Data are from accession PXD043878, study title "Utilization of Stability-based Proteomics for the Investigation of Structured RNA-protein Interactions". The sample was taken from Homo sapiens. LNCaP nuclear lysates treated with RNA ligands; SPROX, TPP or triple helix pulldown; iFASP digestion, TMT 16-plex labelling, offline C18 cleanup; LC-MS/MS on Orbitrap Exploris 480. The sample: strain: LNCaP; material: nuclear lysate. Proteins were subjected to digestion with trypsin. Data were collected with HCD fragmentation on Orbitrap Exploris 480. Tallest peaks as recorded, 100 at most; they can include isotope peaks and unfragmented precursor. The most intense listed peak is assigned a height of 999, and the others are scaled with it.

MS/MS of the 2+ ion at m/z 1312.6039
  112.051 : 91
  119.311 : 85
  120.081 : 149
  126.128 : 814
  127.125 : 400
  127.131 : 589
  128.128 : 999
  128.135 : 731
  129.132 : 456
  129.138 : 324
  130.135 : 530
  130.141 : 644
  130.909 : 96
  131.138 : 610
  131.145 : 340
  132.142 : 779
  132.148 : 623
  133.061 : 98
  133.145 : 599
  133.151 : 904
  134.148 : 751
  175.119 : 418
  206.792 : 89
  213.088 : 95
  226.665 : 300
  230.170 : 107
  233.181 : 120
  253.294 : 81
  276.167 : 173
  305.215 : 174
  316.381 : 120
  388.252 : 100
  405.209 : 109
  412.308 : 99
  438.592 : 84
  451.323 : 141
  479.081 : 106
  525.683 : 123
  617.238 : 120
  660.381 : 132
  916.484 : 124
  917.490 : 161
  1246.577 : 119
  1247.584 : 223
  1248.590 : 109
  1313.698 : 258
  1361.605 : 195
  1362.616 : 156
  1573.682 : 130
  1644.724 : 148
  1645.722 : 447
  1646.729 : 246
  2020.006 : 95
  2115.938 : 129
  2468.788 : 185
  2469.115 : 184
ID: (+304.21)-M(+15.99)NWIDAPDDVFYMATEETR (0.90)
Modifications: a TMTpro tag on the N-terminus and oxidation on M1; Elemental formula: C109[13C]7H171N25[15N]2O38S2; Monoisotopic mass: 2623.1895 Da; Bond coverage: 7 of 18; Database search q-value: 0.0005; Protein match: Metastasis-associated protein MTA1 (MTA1, Q13330); Residues: 648-666; Species: Homo sapiens; Precursor neutral mass: 2623.193 Da; Order not shown by the fragments: M1-D5, P7-D8, V10-E16
Annotation:
mz,ion
120.081,imm. F
126.128,reporter
127.125,reporter
127.131,reporter
128.128,reporter
128.135,reporter
129.132,reporter
129.138,reporter
130.135,reporter
130.141,reporter
131.138,reporter
131.145,reporter
132.142,reporter
132.148,reporter
133.145,reporter
133.151,reporter
134.148,reporter
175.119,y1
276.167,y2
305.215,whole tag
405.209,y3
916.484,b5-CH4SO
1246.577,y10
1361.605,y11
1362.616,y11 13C
1573.682,y13
1644.724,y14